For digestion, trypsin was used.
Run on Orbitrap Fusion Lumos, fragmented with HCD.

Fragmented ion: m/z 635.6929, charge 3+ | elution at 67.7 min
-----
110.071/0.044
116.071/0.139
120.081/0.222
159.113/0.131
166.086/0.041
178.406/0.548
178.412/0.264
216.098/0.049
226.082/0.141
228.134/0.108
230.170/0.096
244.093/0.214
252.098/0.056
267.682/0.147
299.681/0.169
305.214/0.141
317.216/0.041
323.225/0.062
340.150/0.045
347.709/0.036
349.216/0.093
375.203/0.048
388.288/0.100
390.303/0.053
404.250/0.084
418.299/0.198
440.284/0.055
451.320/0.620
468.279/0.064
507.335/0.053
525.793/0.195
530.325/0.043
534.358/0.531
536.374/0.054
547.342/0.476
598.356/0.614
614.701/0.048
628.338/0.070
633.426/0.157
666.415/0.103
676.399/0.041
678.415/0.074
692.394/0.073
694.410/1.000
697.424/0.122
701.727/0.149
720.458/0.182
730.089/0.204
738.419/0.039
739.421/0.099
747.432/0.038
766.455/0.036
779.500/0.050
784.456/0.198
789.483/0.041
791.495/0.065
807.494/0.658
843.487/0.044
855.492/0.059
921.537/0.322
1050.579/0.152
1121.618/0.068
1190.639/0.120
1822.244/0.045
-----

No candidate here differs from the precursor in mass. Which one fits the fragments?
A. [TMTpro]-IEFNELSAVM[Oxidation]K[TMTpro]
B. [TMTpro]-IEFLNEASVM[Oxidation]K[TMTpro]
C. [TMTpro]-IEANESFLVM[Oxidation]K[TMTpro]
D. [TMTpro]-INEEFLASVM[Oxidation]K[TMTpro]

Option B. Ion types: b and y; matched: 10 for A, 14 for B, 7 for C and 10 for D.

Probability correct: 0.99
Assignments: 451.320 -> y1 +K[TMTpro], 598.356 -> y2 +M[Oxidation], 299.681 -> y2^2, 697.424 -> y3 +V, 349.216 -> y3^2, 784.456 -> y4 +S, 855.492 -> y5 +A, 418.299 -> b1 +[TMTpro]-I, 547.342 -> b2 +E, 694.410 -> b3 +F, 807.494 -> b4 +L, 921.537 -> b5 +N, 1050.579 -> b6 +E, 1121.618 -> b7 +A, 534.358 -> y2-CH4SO, 267.682 -> y2-CH4SO^2, 633.426 -> y3-CH4SO, 317.216 -> y3-CH4SO^2, 720.458 -> y4-CH4SO, 791.495 -> y5-CH4SO, 676.399 -> b3-H2O, 789.483 -> b4-H2O, 1190.639 -> b8-H2O, 390.303 -> a1, 666.415 -> a3, 779.500 -> a4, 216.098 -> internal NE-CO, 226.082 -> internal NE-H2O, 228.134 -> internal LN, 244.093 -> internal NE, 375.203 -> internal FLN, 120.081 -> Imm-F, 305.214 -> cleaved tag